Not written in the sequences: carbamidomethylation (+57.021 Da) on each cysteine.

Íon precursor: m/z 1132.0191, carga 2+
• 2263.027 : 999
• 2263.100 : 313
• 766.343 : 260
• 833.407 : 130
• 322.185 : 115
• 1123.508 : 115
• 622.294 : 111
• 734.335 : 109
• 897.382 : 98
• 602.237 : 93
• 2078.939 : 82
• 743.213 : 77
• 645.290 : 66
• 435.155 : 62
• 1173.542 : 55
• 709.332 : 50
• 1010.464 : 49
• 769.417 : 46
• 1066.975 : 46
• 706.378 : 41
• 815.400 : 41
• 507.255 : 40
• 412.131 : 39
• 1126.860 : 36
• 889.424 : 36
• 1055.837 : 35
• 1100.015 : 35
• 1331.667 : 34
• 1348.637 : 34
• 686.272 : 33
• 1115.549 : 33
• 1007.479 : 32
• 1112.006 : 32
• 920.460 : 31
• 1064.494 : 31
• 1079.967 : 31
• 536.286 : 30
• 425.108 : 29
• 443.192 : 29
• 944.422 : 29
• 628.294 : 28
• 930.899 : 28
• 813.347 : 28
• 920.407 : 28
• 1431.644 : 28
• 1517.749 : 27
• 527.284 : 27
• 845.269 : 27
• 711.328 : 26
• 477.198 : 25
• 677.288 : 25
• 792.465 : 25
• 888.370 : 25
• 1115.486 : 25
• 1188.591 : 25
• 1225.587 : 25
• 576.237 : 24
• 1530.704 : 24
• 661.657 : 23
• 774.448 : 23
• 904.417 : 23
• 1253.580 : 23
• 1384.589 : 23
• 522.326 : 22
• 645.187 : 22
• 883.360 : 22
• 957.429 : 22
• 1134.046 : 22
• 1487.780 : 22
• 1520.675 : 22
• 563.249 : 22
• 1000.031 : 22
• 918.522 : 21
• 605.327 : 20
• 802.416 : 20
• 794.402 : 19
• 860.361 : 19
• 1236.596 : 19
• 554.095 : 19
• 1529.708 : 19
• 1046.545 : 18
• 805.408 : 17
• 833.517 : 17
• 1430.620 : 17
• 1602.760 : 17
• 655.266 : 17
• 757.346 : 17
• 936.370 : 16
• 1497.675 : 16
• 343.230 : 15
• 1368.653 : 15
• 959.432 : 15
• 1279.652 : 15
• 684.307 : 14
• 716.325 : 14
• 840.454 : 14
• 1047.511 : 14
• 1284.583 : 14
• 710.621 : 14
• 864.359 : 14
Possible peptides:
1. SVLSEM[+15.9949]AVEQYLMGSDANFR: very likely
Modified residues: oxidation on M6
Calculated mass: 2262.0297 Da
Intensity explained: 54%
Bonds covered: 10 of 19
From protein: Angiotensinogen (LOC113057014, A0A6P6L5F8)
Location: 366-385
Measured neutral mass: 2262.024 Da
Fragment ions: precursor = 2263.03, y7 = 766.34, b8 = 833.41, y2 = 322.19, precursor-NH3++ = 1123.51, y5 = 622.29, b7 = 734.34, y8 = 897.38, b6-H2O = 645.29, internal-SEM[+15.9949]A = 435.16, y10 = 1173.54, y6 = 709.33, y9 = 1010.46, b8-H2O = 815.40, y4 = 507.26, precursor-CH4SO++ = 1100.02, b12-H2O = 1348.64, y19-NH3++ = 1079.97, b9-H2O = 944.42, internal-LSEM[+15.9949] = 477.20, y13 iso1 = 1530.70, b11 = 1253.58, y13 = 1529.71, a8 = 805.41, y12 = 1430.62, b13 = 1497.68, b7-H2O = 716.33, y11-NH3 = 1284.58

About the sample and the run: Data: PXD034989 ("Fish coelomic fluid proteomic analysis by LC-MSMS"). Digestion of the proteins employed trypsin. Analysis was carried out on timsTOF Pro.